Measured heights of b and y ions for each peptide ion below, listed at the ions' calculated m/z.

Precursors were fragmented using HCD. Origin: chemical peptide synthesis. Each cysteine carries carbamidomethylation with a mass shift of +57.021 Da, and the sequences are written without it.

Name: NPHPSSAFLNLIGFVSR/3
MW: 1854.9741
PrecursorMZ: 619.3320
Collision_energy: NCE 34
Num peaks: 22
175.119 9 y1
212.103 1 b2
262.151 4 y2
346.162 1 b7(2+)
349.162 7 b3
361.219 5 y3
419.696 3 b8(2+)
476.238 3 b9(2+)
508.288 10 y4
533.259 4 b10(2+)
565.309 100 y5
589.801 1 b11(2+)
662.375 1 y12(2+)
678.393 53 y6
691.316 14 b7
791.477 13 y7
838.384 31 b8
905.520 16 y8
951.468 13 b9
1018.604 2 y9
1065.511 18 b10
1178.595 6 b11

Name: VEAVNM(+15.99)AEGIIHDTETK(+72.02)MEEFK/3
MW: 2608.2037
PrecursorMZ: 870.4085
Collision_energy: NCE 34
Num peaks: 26
147.113 31 y1
229.118 100 b2
294.181 49 y2
300.155 68 b3
399.224 9 b4
423.224 9 y3
513.267 4 b5
552.266 9 y4
683.307 16 y5
733.827 21 y11(2+)
790.369 9 y12(2+)
875.422 10 y14(2+)
883.423 9 y6
939.943 9 y15(2+)
975.462 22 y16(2+)
984.471 9 y7
1030.487 4 b10
1048.979 8 y17(2+)
1106.001 16 y18(2+)
1113.513 6 y8
1191.054 7 y20(2+)
1214.561 19 y9
1329.588 30 y10
1466.647 31 y11
1579.731 19 y12
1749.836 4 y14

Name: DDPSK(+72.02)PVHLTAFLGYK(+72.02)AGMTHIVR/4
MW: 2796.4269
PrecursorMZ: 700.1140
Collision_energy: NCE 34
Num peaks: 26
175.119 27 y1
231.061 16 b2
274.187 14 y2
313.193 5 y5(2+)
378.713 4 y6(2+)
387.271 9 y3
407.224 8 y7(2+)
442.742 8 y8(2+)
524.330 16 y4
542.800 18 y9(2+)
624.332 9 y10(2+)
625.378 17 y5
652.843 15 y11(2+)
709.385 11 y12(2+)
728.398 6 y19(3+)
756.419 9 y6
782.919 6 y13(2+)
813.440 81 y7
818.437 11 y14(2+)
868.961 10 y15(2+)
884.477 100 y8
1084.593 36 y9
1092.093 4 y19(2+)
1247.656 10 y10
1304.678 23 y11
1417.762 8 y12

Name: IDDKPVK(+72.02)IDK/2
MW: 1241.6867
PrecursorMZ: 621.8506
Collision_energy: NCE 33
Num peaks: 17
147.113 33 y1
229.118 10 b2
262.140 35 y2
285.150 5 b5(2+)
344.145 8 b3
375.224 6 y3
386.234 7 y6(2+)
450.282 9 y7(2+)
507.795 18 y8(2+)
565.309 23 y9(2+)
575.340 15 y4
771.461 100 y6
868.477 9 b7
899.556 13 y7
1014.583 11 y8
1096.589 8 b9
1129.610 13 y9

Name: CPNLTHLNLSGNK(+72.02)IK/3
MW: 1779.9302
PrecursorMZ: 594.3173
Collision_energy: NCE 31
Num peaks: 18
147.113 100 y1
260.197 27 y2
359.708 6 y6(2+)
418.708 16 b7(2+)
460.313 10 y3
485.218 12 b4
529.814 14 y9(2+)
586.265 1 b5
598.343 23 y10(2+)
604.298 15 b11(2+)
631.377 47 y5
718.409 72 y6
723.324 15 b6
762.431 52 y13(2+)
810.957 32 y14(2+)
831.493 17 y7
945.536 34 y8
1058.620 14 y9

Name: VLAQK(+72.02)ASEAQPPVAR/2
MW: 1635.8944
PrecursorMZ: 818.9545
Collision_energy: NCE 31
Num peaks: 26
175.119 24 y1
213.160 23 b2
246.156 12 y2
284.197 6 b3
345.224 1 y3
412.255 7 b4
442.277 9 y4
539.330 100 y5
598.320 1 b11(2+)
612.372 8 b5
613.330 9 y11(2+)
667.389 16 y6
677.360 3 y12(2+)
683.409 3 b6
738.426 20 y7
770.441 2 b7
867.468 13 y8
899.483 3 b8
954.500 40 y9
970.520 1 b9
1025.537 45 y10
1098.579 1 b10
1195.632 1 b11
1225.654 23 y11
1353.712 1 y12
1424.749 2 y13

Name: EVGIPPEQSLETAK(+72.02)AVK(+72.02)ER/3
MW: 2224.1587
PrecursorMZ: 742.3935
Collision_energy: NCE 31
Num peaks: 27
175.119 25 y1
229.118 21 b2
286.140 36 b3
304.162 6 y2
399.224 16 b4
437.753 3 y6(2+)
473.272 1 y7(2+)
496.277 3 b5
504.278 15 y3
593.329 5 b6
603.346 22 y4
674.383 32 y5
722.372 18 b7
850.430 17 b8
874.499 26 y6
913.978 100 y15(2+)
937.463 4 b9
945.536 7 y7
961.509 4 b17(2+)
1046.584 16 y8
1175.627 8 y9
1179.589 1 b11
1280.637 6 b12
1351.674 2 b13
1375.743 2 y11
1632.844 1 y13
1729.897 1 y14